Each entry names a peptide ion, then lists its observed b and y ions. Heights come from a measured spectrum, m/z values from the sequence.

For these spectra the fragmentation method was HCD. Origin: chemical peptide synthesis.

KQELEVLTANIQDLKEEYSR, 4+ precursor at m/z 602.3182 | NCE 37
727.398, 100 = b6
683.299, 57 = y5
733.368, 54 = y12^2
783.892, 51 = y13^2
811.394, 49 = y6
628.330, 47 = b5
1039.505, 43 = y8
697.849, 43 = y11^2
1167.564, 39 = y9
924.479, 37 = y7
175.119, 35 = y1
554.257, 34 = y4
640.828, 21 = y10^2
425.214, 20 = y3
386.203, 16 = b3
499.287, 16 = b4
584.286, 16 = y9^2
257.161, 12 = b2
520.256, 11 = y8^2

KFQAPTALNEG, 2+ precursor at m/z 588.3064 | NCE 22
857.488, 100 = b8
550.790, 90 = b10^2
971.531, 71 = b9
744.404, 68 = b7
475.266, 54 = b4
701.346, 36 = y7
319.125, 34 = y3
404.229, 23 = b3
486.269, 20 = b9^2
205.082, 18 = y2
673.367, 18 = b6
772.384, 15 = y8
429.248, 12 = b8^2
432.209, 10 = y4
372.706, 8 = b7^2
503.246, 4 = y5
276.171, 4 = b2
572.319, 3 = b5
900.442, 3 = y9
604.294, 2 = y6

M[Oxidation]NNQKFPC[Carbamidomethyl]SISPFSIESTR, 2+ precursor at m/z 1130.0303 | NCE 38
1480.710, 100 = y13
936.479, 39 = y8
1023.511, 36 = y9
262.086, 29 = b2
504.187, 26 = b4
376.129, 25 = b3
363.199, 24 = y3
175.119, 18 = y1
1627.778, 17 = y14
1383.657, 11 = y12
779.350, 9 = b6
605.325, 7 = y5
1136.595, 6 = y10
492.241, 6 = y4

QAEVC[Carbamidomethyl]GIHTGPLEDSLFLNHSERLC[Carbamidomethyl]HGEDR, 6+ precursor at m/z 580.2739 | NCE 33
590.609, 100 = y14^3
755.334, 53 = y12^2
527.243, 34 = b10^2
175.119, 33 = y1
541.587, 32 = y13^3
885.410, 31 = y14^2
629.783, 31 = y10^2
698.313, 30 = y11^2
811.876, 28 = y13^2
695.657, 26 = y17^3
812.381, 26 = b22^3
503.892, 25 = y12^3
628.304, 23 = y15^3
657.315, 22 = y16^3
465.878, 17 = y11^3
290.146, 16 = y2
200.103, 14 = b2
632.311, 11 = b12^2
329.146, 10 = b3
586.267, 7 = y9^2
521.746, 7 = y8^2
738.671, 7 = y18^3
476.210, 6 = y4
740.357, 6 = b20^3
575.769, 6 = b11^2
428.214, 5 = b4
307.138, 5 = y5^2
613.269, 4 = y5
588.245, 3 = b5
296.133, 2 = y7^3
420.191, 2 = y10^3
205.094, 2 = y5^3

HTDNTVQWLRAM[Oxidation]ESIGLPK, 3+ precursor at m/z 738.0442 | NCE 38
244.166, 100 = y2
147.113, 31 = y1
239.114, 29 = b2
843.389, 7 = b14^2
796.358, 6 = b7
354.141, 6 = b3
928.441, 5 = b16^2
569.231, 5 = b5
468.184, 4 = b4
414.271, 4 = y4
668.300, 2 = b6
357.250, 2 = y3

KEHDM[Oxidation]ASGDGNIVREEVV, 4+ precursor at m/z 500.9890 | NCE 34
118.086, 100 = y1
579.728, 41 = b11^2
892.897, 37 = b16^2
730.409, 30 = y6
494.195, 24 = b9^2
522.706, 17 = b10^2
408.171, 16 = b7^2
364.655, 15 = b6^2
510.231, 15 = b4
631.341, 14 = y5
828.376, 11 = b15^2
217.155, 9 = y2
552.586, 8 = b15^3
1158.448, 8 = b11
395.204, 8 = b3
329.137, 7 = b5^2
436.682, 7 = b8^2
636.270, 6 = b12^2
728.303, 6 = b6
843.493, 5 = y7
1044.405, 5 = b10
258.145, 5 = b2
657.266, 5 = b5
987.384, 4 = b9

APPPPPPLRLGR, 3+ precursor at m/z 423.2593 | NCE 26
550.340, 100 = y10^2
501.814, 47 = y9^2
453.288, 27 = y8^2
169.097, 17 = b2
905.568, 6 = y8
404.761, 4 = y7^2
266.150, 3 = b3
808.515, 2 = y7
598.867, 1 = y11^2
175.119, 1 = y1
1002.621, 1 = y9
711.462, 1 = y6
356.235, 1 = y6^2
363.203, 1 = b4

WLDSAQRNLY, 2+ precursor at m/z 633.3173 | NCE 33
966.464, 100 = y8
851.437, 41 = y7
1079.548, 30 = y9
764.405, 13 = y6
693.368, 11 = y5
300.171, 8 = b2
971.469, 8 = b8
565.309, 7 = y4
182.081, 6 = y1
415.198, 3 = b3
857.426, 3 = b7
486.238, 2 = b8^2
295.165, 2 = y2
1084.553, 1 = b9
542.780, 1 = b9^2